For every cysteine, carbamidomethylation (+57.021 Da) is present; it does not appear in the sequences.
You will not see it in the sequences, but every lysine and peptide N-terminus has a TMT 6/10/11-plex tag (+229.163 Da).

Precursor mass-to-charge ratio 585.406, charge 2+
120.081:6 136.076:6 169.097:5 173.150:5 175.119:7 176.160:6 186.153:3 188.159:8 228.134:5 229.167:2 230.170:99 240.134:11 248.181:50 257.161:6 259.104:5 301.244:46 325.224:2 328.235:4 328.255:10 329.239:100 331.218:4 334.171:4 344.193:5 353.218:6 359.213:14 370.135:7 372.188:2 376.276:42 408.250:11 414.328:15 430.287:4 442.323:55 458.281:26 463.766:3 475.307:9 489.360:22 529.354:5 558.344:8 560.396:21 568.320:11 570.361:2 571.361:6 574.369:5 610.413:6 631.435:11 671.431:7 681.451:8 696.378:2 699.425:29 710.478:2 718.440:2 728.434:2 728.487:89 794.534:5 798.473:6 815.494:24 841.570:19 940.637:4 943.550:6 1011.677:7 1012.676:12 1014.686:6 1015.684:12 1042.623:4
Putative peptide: VIPAALK (confident, 99%)
Modifications: only the fixed ones | Chemical formula: C50[13C]8H102N10[15N]2O12 | Monoisotopic mass: 1168.7949 Da | Explained intensity: 60% | Bond coverage: 6 of 6 | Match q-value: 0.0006 | Source protein: Haloacid dehalogenase-like hydrolase domain-containing 5 (HDHD5, Q9BXW7) | Residues: 63-69 | Organism: Homo sapiens
Ions assigned:
120.081 6 ?
136.076 6 ?
169.097 5 int(PA)
173.150 5 ?
175.119 7 ?
176.160 6 ?
186.153 3 ?
188.159 8 ?
228.134 5 ?
229.167 2 ?
230.170 99 tag ion
240.134 11 int(PAA)
248.181 50 ?
257.161 6 ?
259.104 5 ?
301.244 46 a1
325.224 2 ?
328.235 4 ?
328.255 10 ?
329.239 100 b1
331.218 4 ?
334.171 4 ?
344.193 5 ?
353.218 6 int(IPAA)
359.213 14 ?
370.135 7 ?
372.188 2 ?
376.276 42 y1
408.250 11 ?
414.328 15 a2
430.287 4 ?
442.323 55 b2
458.281 26 ?
463.766 3 ?
475.307 9 ?
489.360 22 y2
529.354 5 ?
558.344 8 ?
560.396 21 y3
568.320 11 ?
570.361 2 ?
571.361 6 ?
574.369 5 ?
610.413 6 b4
631.435 11 y4
671.431 7 ?
681.451 8 b5
696.378 2 ?
699.425 29 ?
710.478 2 ?
718.440 2 ?
728.434 2 ?
728.487 89 y5
794.534 5 b6
798.473 6 ?
815.494 24 ?
841.570 19 y6
940.637 4 ?
943.550 6 ?
1011.677 7 ?
1012.676 12 ?
1014.686 6 ?
1015.684 12 ?
1042.623 4 ?

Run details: This one is from Homo sapiens. Sample conditions: material: lung tissue; clinical group: never-smoker lung adenocarcinoma without EGFR or ALK alteration; extract: tryptic peptides, high-pH reversed-phase fraction, global proteome; fraction: 3. The protein sample was treated with trypsin for digestion. Fragmentation was carried out by HCD, with Q Exactive as the instrument.